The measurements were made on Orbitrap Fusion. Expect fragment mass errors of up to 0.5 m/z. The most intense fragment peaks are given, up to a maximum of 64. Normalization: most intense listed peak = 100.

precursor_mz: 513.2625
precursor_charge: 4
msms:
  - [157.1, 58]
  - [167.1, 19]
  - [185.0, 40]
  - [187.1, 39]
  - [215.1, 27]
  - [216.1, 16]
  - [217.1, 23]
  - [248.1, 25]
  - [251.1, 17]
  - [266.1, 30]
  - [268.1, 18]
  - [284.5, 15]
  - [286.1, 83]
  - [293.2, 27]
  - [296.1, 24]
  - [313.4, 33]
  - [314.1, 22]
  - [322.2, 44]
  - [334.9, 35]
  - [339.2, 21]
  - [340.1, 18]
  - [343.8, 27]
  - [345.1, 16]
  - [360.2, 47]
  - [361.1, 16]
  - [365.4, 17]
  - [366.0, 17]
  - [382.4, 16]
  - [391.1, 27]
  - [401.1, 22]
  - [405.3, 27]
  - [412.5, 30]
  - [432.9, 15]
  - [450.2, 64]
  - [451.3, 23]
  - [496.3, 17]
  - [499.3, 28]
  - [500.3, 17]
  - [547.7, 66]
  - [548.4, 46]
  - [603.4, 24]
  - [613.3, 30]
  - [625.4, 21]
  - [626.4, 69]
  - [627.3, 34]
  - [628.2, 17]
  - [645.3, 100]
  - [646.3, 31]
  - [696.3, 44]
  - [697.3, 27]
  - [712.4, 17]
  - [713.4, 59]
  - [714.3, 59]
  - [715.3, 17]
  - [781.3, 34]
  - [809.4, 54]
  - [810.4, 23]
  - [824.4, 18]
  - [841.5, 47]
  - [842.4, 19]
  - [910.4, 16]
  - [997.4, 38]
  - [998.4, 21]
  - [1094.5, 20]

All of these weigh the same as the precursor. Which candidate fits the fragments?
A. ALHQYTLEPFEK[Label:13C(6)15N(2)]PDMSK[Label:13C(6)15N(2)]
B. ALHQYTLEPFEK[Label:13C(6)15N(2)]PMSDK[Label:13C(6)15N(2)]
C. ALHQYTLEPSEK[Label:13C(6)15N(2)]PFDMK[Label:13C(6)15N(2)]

Final answer: C, ALHQYTLEPSEK[Label:13C(6)15N(2)]PFDMK[Label:13C(6)15N(2)]. For the b and y ions, the match counts are 15 for A, 13 for B and 17 for C.

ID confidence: near certain
Annotation:
m/z 157.1: a2
m/z 167.1: b2-H2O
m/z 185.0: b2
m/z 268.1: y2-H2O
m/z 286.1: y2
m/z 322.2: b3
m/z 401.1: y3
m/z 450.2: b4
m/z 451.3: b4 iso1
m/z 499.3: y8++
m/z 547.7: y9++
m/z 603.4: y10-H2O++
m/z 613.3: b5
m/z 626.4: b11-H2O++
m/z 645.3: y5
m/z 646.3: y5 iso1
m/z 696.3: b6-H2O
m/z 714.3: b6
m/z 715.3: b6 iso1
m/z 781.3: y6
m/z 809.4: b7-H2O
m/z 910.4: y7
m/z 997.4: y8
m/z 998.4: y8 iso1
m/z 1094.5: y9